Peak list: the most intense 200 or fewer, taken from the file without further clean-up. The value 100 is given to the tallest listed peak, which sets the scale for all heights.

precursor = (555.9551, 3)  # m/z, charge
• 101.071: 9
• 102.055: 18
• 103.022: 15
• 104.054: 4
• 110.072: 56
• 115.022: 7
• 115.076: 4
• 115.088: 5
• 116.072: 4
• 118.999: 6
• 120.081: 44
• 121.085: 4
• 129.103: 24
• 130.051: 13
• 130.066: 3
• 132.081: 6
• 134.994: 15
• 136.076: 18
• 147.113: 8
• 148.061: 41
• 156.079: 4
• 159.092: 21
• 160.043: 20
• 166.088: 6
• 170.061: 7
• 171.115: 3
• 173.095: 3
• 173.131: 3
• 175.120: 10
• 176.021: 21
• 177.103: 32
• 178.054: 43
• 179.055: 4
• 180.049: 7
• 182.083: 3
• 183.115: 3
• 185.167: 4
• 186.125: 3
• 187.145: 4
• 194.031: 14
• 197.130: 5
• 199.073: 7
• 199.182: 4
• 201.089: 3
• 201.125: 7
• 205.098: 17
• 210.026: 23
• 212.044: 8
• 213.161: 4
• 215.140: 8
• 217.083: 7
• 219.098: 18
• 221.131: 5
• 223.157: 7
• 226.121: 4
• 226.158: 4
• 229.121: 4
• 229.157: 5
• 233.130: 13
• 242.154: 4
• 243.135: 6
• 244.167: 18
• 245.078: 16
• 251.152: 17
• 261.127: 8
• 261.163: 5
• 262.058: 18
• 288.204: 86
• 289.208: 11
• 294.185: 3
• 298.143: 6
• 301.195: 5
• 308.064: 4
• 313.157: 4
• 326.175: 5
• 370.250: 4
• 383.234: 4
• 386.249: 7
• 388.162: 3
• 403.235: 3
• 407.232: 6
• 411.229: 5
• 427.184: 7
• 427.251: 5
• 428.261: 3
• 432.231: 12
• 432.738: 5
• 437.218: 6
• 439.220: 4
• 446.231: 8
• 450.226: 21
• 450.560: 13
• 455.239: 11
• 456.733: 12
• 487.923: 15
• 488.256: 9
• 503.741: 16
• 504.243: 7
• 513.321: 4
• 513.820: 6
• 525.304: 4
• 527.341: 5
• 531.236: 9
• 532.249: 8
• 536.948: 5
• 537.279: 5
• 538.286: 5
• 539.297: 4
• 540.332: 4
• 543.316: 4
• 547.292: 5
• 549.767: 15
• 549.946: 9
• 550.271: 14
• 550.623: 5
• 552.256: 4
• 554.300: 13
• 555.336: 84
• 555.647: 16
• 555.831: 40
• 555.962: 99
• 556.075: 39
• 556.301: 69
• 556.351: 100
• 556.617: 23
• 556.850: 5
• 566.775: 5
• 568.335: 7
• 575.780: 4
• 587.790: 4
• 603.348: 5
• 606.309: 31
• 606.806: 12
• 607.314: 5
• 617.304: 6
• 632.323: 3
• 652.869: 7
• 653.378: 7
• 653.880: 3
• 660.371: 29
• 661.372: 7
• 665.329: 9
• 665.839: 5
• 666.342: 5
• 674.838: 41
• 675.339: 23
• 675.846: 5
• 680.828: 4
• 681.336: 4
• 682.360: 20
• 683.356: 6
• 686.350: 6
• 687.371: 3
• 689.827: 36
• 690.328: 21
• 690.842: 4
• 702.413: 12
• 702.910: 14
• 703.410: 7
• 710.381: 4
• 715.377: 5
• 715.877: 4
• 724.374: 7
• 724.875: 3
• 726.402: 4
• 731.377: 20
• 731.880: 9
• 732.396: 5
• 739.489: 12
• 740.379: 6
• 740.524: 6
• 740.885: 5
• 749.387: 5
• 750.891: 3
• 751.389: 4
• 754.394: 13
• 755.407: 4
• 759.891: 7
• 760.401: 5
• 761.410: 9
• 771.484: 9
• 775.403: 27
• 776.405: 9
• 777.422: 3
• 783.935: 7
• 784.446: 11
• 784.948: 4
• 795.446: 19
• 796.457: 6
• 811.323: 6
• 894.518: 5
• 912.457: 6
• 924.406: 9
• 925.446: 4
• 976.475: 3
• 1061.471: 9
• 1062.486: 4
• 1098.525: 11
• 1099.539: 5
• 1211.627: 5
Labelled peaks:
mz,ion
175.120,y1
288.204,y2
403.235,y3
603.348,y5
660.371,y6
775.403,y7
912.457,y8
456.733,y8^2
1098.525,y10
549.767,y10^2
606.309,y11^2
674.838,y12^2
450.226,y12^3
731.377,y13^2
487.923,y13^3
536.948,y14^3
205.098,b2
455.239,b4
754.394,b7
446.231,b8^2
503.741,b9^2
532.249,b10^2
689.827,b13^2
665.839,y12-18^2
680.828,b13-18^2
177.103,a2
427.251,a4
726.402,a7
549.946,p-18^3
171.115,internal LG
173.131,internal SL-28
183.115,internal SL-18
201.125,internal SL
223.157,internal LH-28
229.121,internal LD
251.152,internal LH
261.163,internal FL
437.218,internal HLGE
102.055,imm(E)
110.072,imm(H)
120.081,imm(F)
121.085,imm(F) 13C
289.208,y2 13C
450.560,y12^3 13C
488.256,y13^3 13C
504.243,b9^2 13C
537.279,y14^3 13C
550.271,y10^2 13C
606.806,y11^2 13C
661.372,y6 13C
666.342,y12-18^2 13C
675.339,y12^2 13C
675.846,y12^2 13C2
690.328,b13^2 13C
731.880,y13^2 13C
776.405,y7 13C
Call: GFLHLGEHDGSLDLR
Match confidence: 0.99
Cleavages seen: 12 of 14
Protein's organism: Homo sapiens
Measured neutral mass: 1664.843 Da
Specificity: one end was not made by the enzyme

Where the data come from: Organism of origin: Homo sapiens. Sample conditions: genotype: PCSK1 knockout. Digestion: trypsin. The mass spectrometer used for acquisition was Orbitrap Exploris 480.